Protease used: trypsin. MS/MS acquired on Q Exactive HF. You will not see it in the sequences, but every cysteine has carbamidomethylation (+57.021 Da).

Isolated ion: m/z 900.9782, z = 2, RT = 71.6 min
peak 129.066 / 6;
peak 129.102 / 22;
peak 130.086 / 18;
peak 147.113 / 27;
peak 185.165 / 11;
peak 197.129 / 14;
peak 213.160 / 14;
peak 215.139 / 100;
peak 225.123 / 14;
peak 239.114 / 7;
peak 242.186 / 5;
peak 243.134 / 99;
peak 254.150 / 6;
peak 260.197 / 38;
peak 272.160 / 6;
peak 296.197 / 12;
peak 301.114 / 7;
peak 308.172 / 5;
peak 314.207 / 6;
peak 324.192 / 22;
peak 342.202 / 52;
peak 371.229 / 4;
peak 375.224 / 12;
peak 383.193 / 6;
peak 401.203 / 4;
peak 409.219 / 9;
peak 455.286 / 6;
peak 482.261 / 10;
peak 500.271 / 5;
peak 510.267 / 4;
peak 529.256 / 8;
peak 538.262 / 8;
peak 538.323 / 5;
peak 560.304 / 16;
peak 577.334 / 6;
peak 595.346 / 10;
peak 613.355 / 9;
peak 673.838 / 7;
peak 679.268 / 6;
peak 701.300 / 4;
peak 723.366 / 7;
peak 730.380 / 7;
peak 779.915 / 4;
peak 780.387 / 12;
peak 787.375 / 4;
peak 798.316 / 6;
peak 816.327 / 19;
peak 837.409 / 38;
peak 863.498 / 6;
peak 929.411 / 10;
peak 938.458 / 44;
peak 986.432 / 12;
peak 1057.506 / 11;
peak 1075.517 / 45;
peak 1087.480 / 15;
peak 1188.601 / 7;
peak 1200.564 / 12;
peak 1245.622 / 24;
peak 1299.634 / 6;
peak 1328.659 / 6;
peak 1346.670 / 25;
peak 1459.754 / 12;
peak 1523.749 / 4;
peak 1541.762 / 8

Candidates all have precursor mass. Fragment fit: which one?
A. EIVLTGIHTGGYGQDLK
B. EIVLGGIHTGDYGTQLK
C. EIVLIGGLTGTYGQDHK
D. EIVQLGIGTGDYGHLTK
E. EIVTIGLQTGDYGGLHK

Answer: A

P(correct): 99%
Fragment assignments: 129.102 y(1)-H2O; 130.086 y(1)-NH3; 147.113 y(1); 185.165 internal-IV-CO; 213.160 internal-IV; 215.139 a(2); 225.123 b(2)-H2O; 239.114 internal-HT; 242.186 y(2)-H2O; 243.134 b(2); 254.150 internal-LTG-H2O; 260.197 y(2); 272.160 internal-LTG; 301.114 internal-GQD; 308.172 internal-GIH; 314.207 a(3); 324.192 b(3)-H2O; 342.202 b(3); 371.229 internal-VLTG; 375.224 y(3); 409.219 internal-TGIH; 455.286 b(4); 529.256 y(10)-H2O++; 538.262 y(10)++; 538.323 b(5)-H2O; 560.304 y(5); 595.346 b(6)-H2O; 613.355 b(6); 673.838 y(13)++; 723.366 y(6); 730.380 y(14)++; 779.915 y(15)++; 780.387 y(7); 837.409 y(8); 863.498 b(8); 938.458 y(9); 1057.506 y(10)-H2O; 1075.517 y(10); 1188.601 y(11); 1245.622 y(12); 1328.659 y(13)-H2O; 1346.670 y(13); 1459.754 y(14); 1523.749 b(15)-H2O; 1541.762 b(15)